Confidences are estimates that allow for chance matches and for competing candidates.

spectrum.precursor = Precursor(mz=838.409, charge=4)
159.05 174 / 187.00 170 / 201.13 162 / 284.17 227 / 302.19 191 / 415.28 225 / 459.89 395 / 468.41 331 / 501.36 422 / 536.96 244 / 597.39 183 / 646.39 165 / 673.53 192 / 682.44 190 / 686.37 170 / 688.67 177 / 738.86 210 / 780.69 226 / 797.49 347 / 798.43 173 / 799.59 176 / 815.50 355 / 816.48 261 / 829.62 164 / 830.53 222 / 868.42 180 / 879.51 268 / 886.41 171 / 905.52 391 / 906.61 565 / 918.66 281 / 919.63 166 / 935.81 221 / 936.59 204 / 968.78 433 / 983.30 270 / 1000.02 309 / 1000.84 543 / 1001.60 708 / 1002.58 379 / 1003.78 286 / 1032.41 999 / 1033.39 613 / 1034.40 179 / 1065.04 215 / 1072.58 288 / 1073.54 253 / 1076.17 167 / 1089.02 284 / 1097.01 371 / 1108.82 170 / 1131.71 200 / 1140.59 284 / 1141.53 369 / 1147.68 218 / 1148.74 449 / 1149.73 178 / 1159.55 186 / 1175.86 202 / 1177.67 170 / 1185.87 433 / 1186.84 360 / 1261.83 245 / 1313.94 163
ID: EAEREAEADASEGADM(+15.99)LM(+15.99)VKPGLPYLDVLAK
Confidence in the match: near certain
Lower-ranked matches: none close
Formula: C143H232N36O52S2 | Bonds covered: 13 of 30 | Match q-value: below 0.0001 | Source protein: Delta-aminolevulinic acid dehydratase (PBGS, S8F7E9) | Residues: 550-580 | Neutral mass: 3349.607 Da
Fragment annotation:
201.13	b2+
302.19	a3+
459.89	y8++
501.36	b9++
536.96	b10++
597.39	b5-H2O+
673.53	b13++
686.37	b6+
688.67	y19+++
780.69	y14++
797.49	b7-H2O+
815.50	b7+
868.42	b8-H2O+
886.41	b8+
918.66	y8+
919.63	y8+ M+1
1001.60	b9+
1002.58	b9+ M+1
1032.41	y19++
1072.58	b10+
1097.01	y20++
1159.55	b11+
1175.86	y22++
1185.87	y11+
1186.84	y11+ M+1
1313.94	y12+

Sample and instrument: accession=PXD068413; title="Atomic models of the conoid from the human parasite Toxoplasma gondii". Organism: Toxoplasma gondii. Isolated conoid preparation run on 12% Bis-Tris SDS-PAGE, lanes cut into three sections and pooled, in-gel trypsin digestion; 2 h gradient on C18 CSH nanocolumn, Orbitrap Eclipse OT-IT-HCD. Proteins were subjected to digestion with trypsin. Which instrument? Orbitrap Eclipse. Fragment tolerance: 0.5 m/z.